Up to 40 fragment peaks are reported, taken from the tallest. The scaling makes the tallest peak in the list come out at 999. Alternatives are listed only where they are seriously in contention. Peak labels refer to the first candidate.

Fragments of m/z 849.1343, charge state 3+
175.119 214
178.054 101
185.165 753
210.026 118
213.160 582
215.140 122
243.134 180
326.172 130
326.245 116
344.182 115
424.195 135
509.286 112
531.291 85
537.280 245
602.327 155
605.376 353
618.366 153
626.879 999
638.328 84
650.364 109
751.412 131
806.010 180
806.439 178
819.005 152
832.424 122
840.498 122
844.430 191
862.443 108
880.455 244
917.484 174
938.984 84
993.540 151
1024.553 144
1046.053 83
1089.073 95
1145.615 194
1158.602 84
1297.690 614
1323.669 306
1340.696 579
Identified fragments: 175.12 (y1); 531.29 (y4); 602.33 (y5); 844.43 (y7); 1340.70 (y11); 938.98 (y16 2+); 1046.05 (y18 2+); 213.16 (b2); 326.25 (b3); 1323.67 (y11-NH3); 1158.60 (y20-NH3 2+); 185.17 (a2); 326.17 (internal PVE); 344.18 (internal LET); 424.20 (internal GQTH)
Sequence: LVLETIGQTHIPVEK[Carbamyl]NQALNER (30%); or anything else (70%)

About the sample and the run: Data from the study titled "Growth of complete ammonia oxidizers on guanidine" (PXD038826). organism=Candidatus Nitrospira inopinata. Digestion protease: trypsin. The spectra come from Q Exactive HF, and fragmentation was by HCD.